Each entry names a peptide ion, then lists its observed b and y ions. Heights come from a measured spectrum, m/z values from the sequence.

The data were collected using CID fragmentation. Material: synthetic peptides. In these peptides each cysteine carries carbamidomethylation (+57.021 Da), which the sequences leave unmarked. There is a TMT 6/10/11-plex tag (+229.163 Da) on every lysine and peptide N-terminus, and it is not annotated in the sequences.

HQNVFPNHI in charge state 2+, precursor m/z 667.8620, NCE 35
1. 269.161,10 "y2"
2. 354.703,3 "b4++"
3. 367.229,7 "b1"
4. 383.204,2 "y3"
5. 428.237,3 "b5++"
6. 476.764,1 "b6++"
7. 480.257,26 "y4"
8. 495.288,3 "b2"
9. 533.785,6 "b7++"
10. 602.315,54 "b8++"
11. 609.331,8 "b3"
12. 627.325,16 "y5"
13. 708.399,27 "b4"
14. 726.393,2 "y6"
15. 840.436,2 "y7"
16. 855.467,100 "b5"
17. 952.520,4 "b6"
18. 968.495,1 "y8"
19. 1066.563,22 "b7"

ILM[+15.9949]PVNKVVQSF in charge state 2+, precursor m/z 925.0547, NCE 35
1. 343.254,24 "b1"
2. 381.177,2 "y3"
3. 456.338,38 "b2"
4. 480.245,1 "y4"
5. 575.345,4 "y8++"
6. 603.374,39 "b3"
7. 623.871,3 "y9++"
8. 635.901,13 "b7++"
9. 685.436,37 "b8++"
10. 697.389,2 "y10++"
11. 700.427,1 "b4"
12. 734.970,42 "b9++"
13. 753.931,5 "y11++"
14. 799.495,82 "b5"
15. 842.515,100 "b11++"
16. 913.538,4 "b6"
17. 936.572,5 "y6"
18. 1050.615,15 "y7"
19. 1149.683,2 "y8"
20. 1246.736,83 "y9"
21. 1270.796,1 "b7"
22. 1369.864,3 "b8"
23. 1393.771,14 "y10"
24. 1468.933,3 "b9"
25. 1506.855,16 "y11"

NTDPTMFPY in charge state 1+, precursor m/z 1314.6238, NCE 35
1. 445.261,2 "b2"
2. 560.288,55 "b3"
3. 755.343,2 "y6"
4. 758.388,8 "b5"
5. 870.370,1 "y7"
6. 889.429,38 "b6"
7. 1036.497,100 "b7"
8. 1133.550,12 "b8"

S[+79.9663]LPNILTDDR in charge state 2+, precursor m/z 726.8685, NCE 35
1. 290.146,97 "y2"
2. 366.698,2 "y6++"
3. 397.169,32 "b1"
4. 405.173,7 "y3"
5. 472.246,7 "y8++"
6. 506.221,23 "y4"
7. 510.253,12 "b2"
8. 528.788,7 "y9++"
9. 607.305,10 "b3"
10. 619.305,37 "y5"
11. 721.348,1 "b4"
12. 732.389,6 "y6"
13. 834.432,25 "b5"
14. 846.432,9 "y7"
15. 943.484,100 "y8"
16. 947.516,26 "b6"
17. 1048.564,7 "b7"
18. 1056.568,51 "y9"
19. 1163.591,64 "b8"
20. 1278.618,33 "b9"

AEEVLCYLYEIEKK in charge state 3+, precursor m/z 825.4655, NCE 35
1. 301.207,16 "b1"
2. 367.270,57 "y2++"
3. 376.276,58 "y1"
4. 430.250,39 "b2"
5. 431.792,21 "y3++"
6. 488.334,81 "y4++"
7. 552.855,34 "y5++"
8. 559.292,84 "b3"
9. 634.387,69 "y6++"
10. 658.361,99 "b4"
11. 690.929,49 "y7++"
12. 733.534,68 "y2"
13. 771.445,97 "b5"
14. 772.460,81 "y8++"
15. 852.476,62 "y9++"
16. 862.576,94 "y3"
17. 909.018,86 "y10++"
18. 931.476,81 "b6"
19. 958.552,77 "y11++"
20. 975.660,78 "y4"
21. 1023.073,79 "y12++"
22. 1050.060,100 "b13++"
23. 1087.595,79 "y13++"
24. 1094.539,78 "b7"
25. 1104.703,71 "y5"
26. 1207.623,68 "b8"
27. 1267.766,58 "y6"
28. 1370.686,22 "b9"
29. 1380.850,19 "y7"
30. 1499.729,31 "b10"
31. 1543.914,9 "y8"
32. 1612.813,9 "b11"
33. 1703.944,6 "y9"
34. 1741.856,16 "b12"
35. 1817.028,1 "y10"

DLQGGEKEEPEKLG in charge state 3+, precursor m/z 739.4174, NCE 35
1. 345.197,16 "b1"
2. 386.742,1 "y5++"
3. 458.281,6 "b2"
4. 546.381,14 "y3"
5. 586.340,9 "b3"
6. 593.845,12 "b7++"
7. 643.361,3 "b4"
8. 658.367,32 "b8++"
9. 675.424,3 "y4"
10. 694.414,24 "y8++"
11. 700.383,4 "b5"
12. 722.888,74 "b9++"
13. 771.414,6 "b10++"
14. 772.477,53 "y5"
15. 787.445,5 "y10++"
16. 815.956,24 "y11++"
17. 829.425,14 "b6"
18. 835.935,19 "b11++"
19. 879.986,10 "y12++"
20. 901.519,10 "y6"
21. 936.528,37 "y13++"
22. 1014.564,1 "b12++"
23. 1030.562,100 "y7"
24. 1315.726,1 "b8"
25. 1444.768,3 "b9"

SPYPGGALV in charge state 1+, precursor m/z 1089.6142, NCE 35
1. 317.202,5 "b1"
2. 414.255,3 "b2"
3. 513.303,66 "y6"
4. 577.318,82 "b3"
5. 674.371,4 "b4"
6. 676.366,6 "y7"
7. 731.393,13 "b5"
8. 773.419,66 "y8"
9. 788.414,27 "b6"
10. 859.451,79 "b7"
11. 972.535,100 "b8"

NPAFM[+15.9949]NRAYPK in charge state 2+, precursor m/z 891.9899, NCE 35
1. 344.213,38 "b1"
2. 376.276,11 "y1"
3. 441.266,2 "b2"
4. 473.328,100 "y2"
5. 512.303,9 "b3"
6. 538.779,1 "b7++"
7. 574.298,4 "b8++"
8. 636.392,16 "y3"
9. 655.829,8 "b9++"
10. 659.371,13 "b4"
11. 671.861,4 "y9++"
12. 704.356,7 "b10++"
13. 707.429,14 "y4"
14. 720.387,35 "y10++"
15. 806.407,10 "b5"
16. 863.530,7 "y5"
17. 920.450,2 "b6"
18. 977.573,8 "y6"
19. 1076.551,9 "b7"
20. 1124.608,4 "y7"
21. 1147.588,8 "b8"
22. 1271.677,7 "y8"
23. 1310.651,67 "b9"
24. 1342.714,3 "y9"
25. 1407.704,3 "b10"
26. 1439.767,57 "y10"

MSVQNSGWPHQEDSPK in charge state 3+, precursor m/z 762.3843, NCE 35
1. 361.211,4 "b1"
2. 376.276,29 "y1"
3. 402.719,1 "y5++"
4. 448.243,4 "b2"
5. 466.748,2 "y6++"
6. 473.328,38 "y2"
7. 535.277,18 "y7++"
8. 547.311,8 "b3"
9. 560.361,58 "y3"
10. 583.804,93 "y8++"
11. 675.387,32 "y4"
12. 676.843,18 "y9++"
13. 677.332,41 "b10++"
14. 705.354,9 "y10++"
15. 741.362,91 "b11++"
16. 748.870,6 "y11++"
17. 789.413,10 "b5"
18. 804.430,38 "y5"
19. 805.883,31 "b12++"
20. 863.396,52 "b13++"
21. 869.921,2 "y13++"
22. 876.445,9 "b6"
23. 906.912,21 "b14++"
24. 919.455,4 "y14++"
25. 932.489,36 "y6"
26. 933.466,52 "b7"
27. 955.439,3 "b15++"
28. 962.971,8 "y15++"
29. 1069.548,12 "y7"
30. 1119.545,100 "b8"
31. 1166.600,22 "y8"
32. 1353.657,2 "b10"

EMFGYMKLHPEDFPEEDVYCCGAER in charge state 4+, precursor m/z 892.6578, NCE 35
1. 359.213,2 "b1"
2. 376.644,6 "y6++"
3. 432.220,4 "y4"
4. 458.176,3 "y7++"
5. 490.253,2 "b2"
6. 532.621,4 "b9+++"
7. 565.224,1 "y9++"
8. 592.251,7 "y5"
9. 607.986,4 "b11+++"
10. 629.745,2 "y10++"
11. 637.322,2 "b3"
12. 646.328,28 "b12+++"
13. 673.356,8 "b7++"
14. 694.343,2 "b4"
15. 695.351,21 "b13+++"
16. 703.947,4 "y17+++"
17. 727.702,11 "b14+++"
18. 729.898,13 "b8++"
19. 741.642,4 "y18+++"
20. 742.793,13 "y12++"
21. 752.281,19 "y6"
22. 770.716,17 "b15+++"
23. 798.428,46 "b9++"
24. 813.730,19 "b16+++"
25. 816.327,14 "y13++"
26. 852.073,100 "b17+++"
27. 857.406,13 "b5"
28. 860.728,20 "y19+++"
29. 873.840,3 "y14++"
30. 885.095,4 "b18+++"
31. 904.408,2 "y20+++"
32. 911.475,5 "b11++"
33. 915.345,37 "y7"
34. 938.362,3 "y15++"
35. 939.450,20 "b19+++"
36. 958.763,3 "y21+++"
37. 968.989,23 "b12++"
38. 977.770,4 "y22+++"
39. 986.888,12 "y16++"
40. 988.447,4 "b6"
41. 992.793,9 "b20+++"
42. 1014.413,11 "y8"
43. 1026.793,4 "y23+++"
44. 1042.523,32 "b13++"
45. 1046.137,15 "b21+++"
46. 1055.417,5 "y17++"
47. 1065.144,22 "b22+++"
48. 1070.473,5 "y24+++"
49. 1088.823,6 "b23+++"
50. 1091.049,4 "b14++"
51. 1111.959,3 "y18++"
52. 1129.440,8 "y9"
53. 1131.837,8 "b24+++"
54. 1155.571,3 "b15++"
55. 1220.092,3 "b16++"
56. 1258.483,6 "y10"
57. 1277.605,6 "b17++"
58. 1327.140,3 "b18++"
59. 1356.109,2 "y20++"
60. 1387.525,3 "y11"
61. 1408.671,4 "b19++"
62. 1484.578,9 "y12"
63. 1631.646,2 "y13"
64. 1632.731,1 "b23++"

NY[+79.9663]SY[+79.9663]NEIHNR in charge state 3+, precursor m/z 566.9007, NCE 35
1. 175.119,34 "y1"
2. 213.614,28 "y3++"
3. 270.156,34 "y4++"
4. 289.162,39 "y2"
5. 334.677,6 "y5++"
6. 344.213,8 "b1"
7. 391.699,19 "y6++"
8. 426.221,100 "y3"
9. 513.214,39 "y7++"
10. 539.305,92 "y4"
11. 556.730,50 "y8++"
12. 587.243,41 "b2"
13. 668.347,21 "y5"
14. 674.275,29 "b3"
15. 678.245,9 "y9++"
16. 705.770,43 "b8++"
17. 762.792,27 "b9++"
18. 782.390,11 "y6"
19. 917.305,24 "b4"
20. 1025.420,1 "y7"
21. 1031.347,21 "b5"
22. 1160.390,30 "b6"
23. 1273.474,15 "b7"

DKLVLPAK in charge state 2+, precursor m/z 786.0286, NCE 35
1. 345.197,3 "b1"
2. 376.276,14 "y1"
3. 447.313,2 "y2"
4. 457.807,2 "b4++"
5. 514.349,4 "b5++"
6. 544.366,52 "y3"
7. 598.394,2 "b7++"
8. 613.934,100 "y7++"
9. 657.450,20 "y4"
10. 702.455,8 "b2"
11. 756.518,8 "y5"
12. 815.539,11 "b3"
13. 869.602,6 "y6"
14. 914.608,25 "b4"
15. 1027.692,41 "b5"
16. 1195.781,5 "b7"
17. 1226.860,5 "y7"

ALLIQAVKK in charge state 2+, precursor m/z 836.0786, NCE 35
1. 301.207,28 "b1"
2. 376.276,37 "y1"
3. 414.291,64 "b2"
4. 452.323,5 "y4++"
5. 516.352,5 "y5++"
6. 527.375,100 "b3"
7. 572.895,14 "y6++"
8. 629.437,9 "y7++"
9. 640.460,72 "b4"
10. 648.444,27 "b8++"
11. 685.979,24 "y8++"
12. 733.534,82 "y2"
13. 768.518,64 "b5"
14. 839.555,13 "b6"
15. 903.639,62 "y4"
16. 938.624,38 "b7"
17. 1031.698,99 "y5"
18. 1144.782,77 "y6"
19. 1257.866,45 "y7"
20. 1295.881,32 "b8"
21. 1370.950,15 "y8"